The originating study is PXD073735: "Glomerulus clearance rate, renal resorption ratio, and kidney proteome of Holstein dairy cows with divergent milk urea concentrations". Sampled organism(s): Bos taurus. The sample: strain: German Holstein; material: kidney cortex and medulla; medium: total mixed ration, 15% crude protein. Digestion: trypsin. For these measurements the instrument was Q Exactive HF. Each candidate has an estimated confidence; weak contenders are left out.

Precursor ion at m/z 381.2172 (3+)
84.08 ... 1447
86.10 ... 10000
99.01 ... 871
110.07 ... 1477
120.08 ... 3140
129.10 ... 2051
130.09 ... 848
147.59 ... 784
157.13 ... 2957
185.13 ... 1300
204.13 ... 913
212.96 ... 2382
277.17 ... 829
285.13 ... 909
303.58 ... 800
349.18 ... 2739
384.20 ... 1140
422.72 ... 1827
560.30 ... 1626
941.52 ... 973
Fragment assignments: y2 at 204.13, y5 at 560.30, y6++ at 349.18, y7++ at 422.72, b2 at 185.13, y1-H2O at 129.10, y1-NH3 at 130.09, a2 at 157.13, int FH at 285.13, Imm-K-NH3 at 84.08, Imm-L/I at 86.10, Imm-H at 110.07, Imm-F at 120.08
Sequences that fit:
  LALFHVEQGK - 0.99
Molecular formula: C53H84N14O14
Error: +0.5 ppm
Explained intensity: 80%
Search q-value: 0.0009
From protein: Isoaspartyl peptidase/L-asparaginase (ASRGL1, Q32LE5)
Species: Bos taurus
Measured neutral mass: 1140.630 Da
Order not fixed by the main ion series: L1-A2, V6-Q8, G9-K10